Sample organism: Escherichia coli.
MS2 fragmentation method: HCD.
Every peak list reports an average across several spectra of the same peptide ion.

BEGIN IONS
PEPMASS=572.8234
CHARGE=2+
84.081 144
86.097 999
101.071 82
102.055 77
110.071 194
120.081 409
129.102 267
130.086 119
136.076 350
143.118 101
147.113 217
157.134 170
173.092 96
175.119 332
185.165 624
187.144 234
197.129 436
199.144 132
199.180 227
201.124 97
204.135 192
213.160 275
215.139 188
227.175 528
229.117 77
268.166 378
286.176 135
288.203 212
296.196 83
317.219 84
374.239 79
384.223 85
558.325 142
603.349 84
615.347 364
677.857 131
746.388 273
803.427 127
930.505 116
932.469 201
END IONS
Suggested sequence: (+14.02)-VTAIMGPSGIGK, 0.65; else ITAIMGPSGIGK, 0.30
Annotation, assuming the first: 84.081 K-NH3 immonium, 86.097 L/I immonium, 129.102 y1-H2O, 130.086 y1-NH3, 147.113 y1, 173.092 int(TA), 187.144 a2, 197.129 b2-H2O, 204.135 y2, 215.139 b2, 268.166 b3-H2O, 286.176 b3, 317.219 y3, 374.239 y4, 558.325 y6, 615.347 y7, 746.388 y8, 930.505 y10